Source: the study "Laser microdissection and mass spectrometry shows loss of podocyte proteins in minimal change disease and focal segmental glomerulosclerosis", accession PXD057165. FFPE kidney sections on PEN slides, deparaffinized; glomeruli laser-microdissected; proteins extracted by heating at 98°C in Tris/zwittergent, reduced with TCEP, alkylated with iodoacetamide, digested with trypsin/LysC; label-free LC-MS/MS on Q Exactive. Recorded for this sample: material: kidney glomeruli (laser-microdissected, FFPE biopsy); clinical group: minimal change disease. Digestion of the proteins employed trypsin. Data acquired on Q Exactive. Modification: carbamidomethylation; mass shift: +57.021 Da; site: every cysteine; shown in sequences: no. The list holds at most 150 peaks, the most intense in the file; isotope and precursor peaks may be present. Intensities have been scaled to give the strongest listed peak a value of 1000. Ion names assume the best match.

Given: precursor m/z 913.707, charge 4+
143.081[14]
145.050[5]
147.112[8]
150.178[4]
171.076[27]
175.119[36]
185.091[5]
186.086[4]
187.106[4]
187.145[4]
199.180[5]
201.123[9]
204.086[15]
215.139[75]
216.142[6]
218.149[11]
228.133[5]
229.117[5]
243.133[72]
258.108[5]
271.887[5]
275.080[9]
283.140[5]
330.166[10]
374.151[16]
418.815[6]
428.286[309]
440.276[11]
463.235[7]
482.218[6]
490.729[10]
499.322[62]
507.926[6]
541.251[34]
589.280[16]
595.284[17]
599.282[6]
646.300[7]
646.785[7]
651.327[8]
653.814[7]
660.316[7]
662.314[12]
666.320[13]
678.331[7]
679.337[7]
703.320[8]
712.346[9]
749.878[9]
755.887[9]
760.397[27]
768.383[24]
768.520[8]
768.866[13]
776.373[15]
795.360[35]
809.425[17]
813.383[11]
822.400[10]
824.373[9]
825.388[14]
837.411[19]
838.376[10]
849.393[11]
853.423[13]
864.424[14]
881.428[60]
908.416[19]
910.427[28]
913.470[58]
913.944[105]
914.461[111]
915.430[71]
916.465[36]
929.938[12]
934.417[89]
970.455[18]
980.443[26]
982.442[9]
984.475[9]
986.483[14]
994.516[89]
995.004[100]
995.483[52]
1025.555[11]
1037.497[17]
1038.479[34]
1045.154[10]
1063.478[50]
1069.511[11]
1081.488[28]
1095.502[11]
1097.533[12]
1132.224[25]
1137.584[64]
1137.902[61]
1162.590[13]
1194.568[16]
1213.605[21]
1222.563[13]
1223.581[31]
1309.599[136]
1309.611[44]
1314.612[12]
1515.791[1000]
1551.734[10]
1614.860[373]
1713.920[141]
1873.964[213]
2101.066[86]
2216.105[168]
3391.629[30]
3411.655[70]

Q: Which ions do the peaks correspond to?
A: 175.119 -> y1 +R | 440.276 -> y3 +HK | 1025.555 -> y8 | 1515.791 -> y13 | 1614.860 -> y14 +V | 1713.920 -> y15 +V | 1873.964 -> y16 +C | 994.516 -> y17++ +N | 2101.066 -> y18 +L | 2216.105 -> y19 +D | 853.423 -> y22+++ +QTL | 243.133 -> b2 +IE | 837.411 -> b8 | 1037.497 -> b10 +AE | 1222.563 -> b12 +GQ | 662.314 -> b13++ +T | 1551.734 -> b15 +LD | 776.373 -> b15++ | 809.425 -> y6-NH3 | 749.878 -> y13-NH3++ | 3391.629 -> y31-H2O | 881.428 -> b17-NH3++ | 215.139 -> a2 | 1194.568 -> a12 | 185.091 -> PS internal | 186.086 -> GQ internal | 201.123 -> VT internal | 228.133 -> LN internal | 229.117 -> LD internal | 258.108 -> AEG internal | 275.080 -> NC internal | 283.140 -> PGQ internal | 330.166 -> TLD internal | 374.151 -> NCV internal | 595.284 -> PSSSHV internal | 216.142 -> a2 M+1

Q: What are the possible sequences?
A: IEPSSSHVAEGQTLDLNCVVPGQAHAQVTWHKR
Reliability: 0.99
Alternative assignments: none

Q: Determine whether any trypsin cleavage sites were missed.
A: The count is 1, after K32.

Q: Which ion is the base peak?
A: The annotation at m/z 1515.791 is y13, which stands for the last 13 residues (PGQAHAQVTWHKR), charge 1+.